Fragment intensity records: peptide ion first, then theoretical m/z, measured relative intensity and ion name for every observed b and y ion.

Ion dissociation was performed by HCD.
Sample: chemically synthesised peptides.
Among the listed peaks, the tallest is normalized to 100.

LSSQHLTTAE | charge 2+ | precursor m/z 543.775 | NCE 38
148.060:100.00 <y1>
201.123:18.99 <b2>
219.098:43.99 <y2>
320.145:3.00 <y3>
416.214:3.00 <b4>
553.273:46.00 <b5>
666.357:18.99 <b6>
671.336:6.00 <y6>
767.405:6.00 <b7>
868.452:6.00 <b8>
939.489:1.00 <b9>
973.458:5.00 <y9>

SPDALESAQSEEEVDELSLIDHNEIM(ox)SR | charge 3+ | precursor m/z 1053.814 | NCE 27
175.119:3.51 <y1>
185.092:7.02 <b2>
262.151:3.51 <y2>
300.119:38.60 <b3>
371.156:73.68 <b4>
409.186:5.26 <y3>
451.711:5.26 <y7++>
484.240:59.67 <b5>
509.225:3.51 <y8++>
522.270:5.26 <y4>
565.767:3.51 <y9++>
613.283:56.15 <b6>
622.309:3.51 <y10++>
651.313:3.51 <y5>
665.825:7.02 <y11++>
700.315:19.30 <b7>
722.367:5.26 <y12++>
765.356:8.77 <y6>
771.352:14.04 <b8>
786.888:7.02 <y13++>
844.401:8.77 <y14++>
893.936:7.02 <y15++>
899.411:15.78 <b9>
902.415:14.04 <y7>
958.457:8.77 <y16++>
986.443:5.26 <b10>
1017.442:24.56 <y8>
1022.978:14.04 <y17++>
1087.500:19.30 <y18++>
1115.485:3.51 <b11>
1131.016:64.89 <y19++>
1195.045:45.61 <y20++>
1230.563:47.36 <y21++>
1243.610:7.02 <y10>
1274.079:100.00 <y22++>
1338.601:77.20 <y23++>
1373.570:3.51 <b13>
1395.143:31.57 <y24++>
1443.726:3.51 <y12>
1488.175:8.77 <y26++>
1572.769:3.51 <y13>
1687.796:3.51 <y14>

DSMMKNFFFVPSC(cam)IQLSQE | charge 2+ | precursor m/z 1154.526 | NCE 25
276.119:4.00 <y2>
334.107:2.00 <b3>
363.151:7.00 <y3>
465.147:2.00 <b4>
476.235:5.00 <y4>
604.294:8.00 <y5>
707.285:2.00 <b6>
717.378:1.00 <y6>
852.883:2.00 <b14++>
854.354:5.00 <b7>
877.408:1.00 <y7>
916.912:3.00 <b15++>
964.440:1.00 <y8>
973.454:4.00 <b16++>
1001.422:8.00 <b8>
1016.970:2.00 <b17++>
1061.493:100.00 <y9>
1080.999:3.00 <b18++>
1148.490:11.00 <b9>
1160.562:15.00 <y10>
1247.559:50.98 <b10>
1307.630:3.00 <y11>

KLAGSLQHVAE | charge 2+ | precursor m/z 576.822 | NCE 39
148.060:45.02 <y1>
219.098:45.02 <y2>
242.186:35.01 <b2>
313.223:15.00 <b3>
370.245:5.00 <b4>
418.243:80.04 <b8++>
455.225:50.00 <y4>
456.233:5.00 <y9++>
467.777:10.00 <b9++>
570.361:25.00 <b6>
698.420:100.00 <b7>
835.478:30.01 <b8>
911.458:15.00 <y9>

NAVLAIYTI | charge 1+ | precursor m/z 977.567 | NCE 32
186.087:20.00 <b2>
233.150:6.00 <y2>
285.156:87.01 <b3>
396.213:6.00 <y3>
398.240:52.00 <b4>
469.277:100.00 <b5>
582.361:18.99 <b6>
745.424:4.00 <b7>

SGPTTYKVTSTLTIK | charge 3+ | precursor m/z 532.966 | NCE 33
145.061:47.30 <b2>
147.113:50.00 <y1>
242.114:5.40 <b3>
260.197:25.66 <y2>
288.192:1.35 <y5++>
343.161:5.40 <b4>
361.245:28.36 <y3>
368.187:1.35 <b7++>
468.245:8.11 <b9++>
474.329:14.86 <y4>
495.813:27.01 <y9++>
575.376:22.97 <y5>
577.345:24.32 <y10++>
607.272:4.05 <b6>
627.869:55.38 <y11++>
662.408:70.25 <y6>
678.393:94.59 <y12++>
726.919:45.94 <y13++>
735.367:5.40 <b7>
755.430:22.97 <y14++>
763.456:100.00 <y7>
834.436:6.75 <b8>
862.524:52.67 <y8>
935.483:2.70 <b9>
990.619:17.56 <y9>
1153.683:6.75 <y10>
1254.730:2.70 <y11>

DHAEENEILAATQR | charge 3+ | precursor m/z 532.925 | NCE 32
175.119:7.00 <y1>
253.093:9.00 <b2>
303.178:4.00 <y2>
324.130:8.00 <b3>
330.195:2.00 <y6++>
348.633:2.00 <b6++>
404.225:17.00 <y3>
413.154:10.00 <b7++>
453.173:9.00 <b4>
469.696:3.00 <b8++>
475.262:40.99 <y4>
526.238:1.00 <b9++>
546.299:89.01 <y5>
582.215:14.00 <b5>
659.383:93.99 <y6>
696.258:25.00 <b6>
772.468:9.00 <y7>
825.301:100.00 <b7>
938.385:30.00 <b8>
1051.469:2.00 <b9>

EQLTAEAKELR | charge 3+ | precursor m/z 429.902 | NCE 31
175.119:18.99 <y1>
258.108:5.00 <b2>
273.174:4.00 <y4++>
288.203:24.00 <y2>
308.692:23.00 <y5++>
373.214:14.00 <y6++>
408.732:66.02 <y7++>
417.246:21.00 <y3>
459.256:100.00 <y8++>
515.798:42.99 <y9++>
545.341:20.00 <y4>
616.378:32.01 <y5>
745.420:24.00 <y6>
816.457:20.00 <y7>
917.505:6.00 <y8>

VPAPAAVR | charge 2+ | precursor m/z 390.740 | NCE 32
175.119:7.00 <y1>
197.128:12.00 <b2>
257.161:46.00 <y5++>
268.166:3.00 <b3>
292.679:1.00 <y6++>
341.206:7.00 <y7++>
345.224:6.00 <y3>
416.262:14.00 <y4>
513.314:100.00 <y5>
584.352:37.99 <y6>
681.404:24.00 <y7>

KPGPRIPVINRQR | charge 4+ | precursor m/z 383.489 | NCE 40
175.119:42.99 <y1>
226.155:1.00 <b2>
230.143:2.00 <y3++>
287.164:3.00 <y4++>
303.178:12.00 <y2>
343.706:4.00 <y5++>
393.241:3.00 <y6++>
416.926:8.00 <y10+++>
435.934:18.99 <y11+++>
441.767:39.99 <y7++>
459.279:2.00 <y3>
468.285:100.00 <y12+++>
498.309:16.00 <y8++>
536.835:3.00 <b10++>
573.322:5.00 <y4>
624.886:5.00 <y10++>
653.397:3.00 <y11++>
686.406:5.00 <y5>
785.474:2.00 <y6>
882.527:8.00 <y7>

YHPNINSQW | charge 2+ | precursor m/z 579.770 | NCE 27
205.097:100.00 <y1>
301.130:52.00 <b2>
333.156:8.00 <y2>
370.180:10.00 <b6++>
413.696:20.00 <b7++>
420.188:4.00 <y3>
477.725:3.00 <b8++>
512.225:9.00 <b4>
534.231:2.00 <y4>
625.309:28.00 <b5>
739.352:33.01 <b6>
826.384:21.00 <b7>
858.410:5.00 <y7>
954.443:56.98 <b8>

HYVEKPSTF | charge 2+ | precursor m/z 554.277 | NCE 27
267.134:15.38 <y2>
301.130:100.00 <b2>
400.198:15.38 <b3>
451.219:38.45 <y4>
471.738:23.07 <b8++>
529.241:15.38 <b4>
579.314:15.38 <y5>
657.336:15.38 <b5>
708.356:23.07 <y6>
807.425:92.29 <y7>
970.488:76.90 <y8>